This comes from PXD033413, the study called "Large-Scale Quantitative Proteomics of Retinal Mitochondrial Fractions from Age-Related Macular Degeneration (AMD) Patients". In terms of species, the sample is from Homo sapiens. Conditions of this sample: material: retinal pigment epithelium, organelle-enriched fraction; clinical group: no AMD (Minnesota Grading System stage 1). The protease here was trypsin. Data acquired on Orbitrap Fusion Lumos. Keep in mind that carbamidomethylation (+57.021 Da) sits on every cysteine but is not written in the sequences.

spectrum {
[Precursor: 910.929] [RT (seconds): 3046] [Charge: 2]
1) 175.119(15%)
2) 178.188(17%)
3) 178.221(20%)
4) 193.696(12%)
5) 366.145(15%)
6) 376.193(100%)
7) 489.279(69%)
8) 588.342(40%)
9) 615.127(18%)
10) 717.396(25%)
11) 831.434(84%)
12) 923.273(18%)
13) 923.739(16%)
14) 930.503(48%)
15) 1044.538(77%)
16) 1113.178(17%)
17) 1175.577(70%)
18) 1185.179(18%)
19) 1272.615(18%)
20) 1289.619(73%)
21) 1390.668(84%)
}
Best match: GSGTQTNMNVNEVISNR 99%
Formula: C71H121N25O29S | Calculated monoisotopic mass: 1819.8483 Da | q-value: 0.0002 | Source protein: Fumarate hydratase, mitochondrial (FH, P07954) | Location: 144-160 | Taxon: Homo sapiens | Cleavage: one end was not made by the enzyme | Order not fixed by the main ion series: G1-Q5, S15-N16
Identified fragments: 175.119 -> y1, 376.193 -> y3, 489.279 -> y4, 588.342 -> y5, 717.396 -> y6, 831.434 -> y7, 930.503 -> y8, 1044.538 -> y9, 1175.577 -> y10, 1289.619 -> y11, 1390.668 -> y12, 1272.615 -> y11-NH3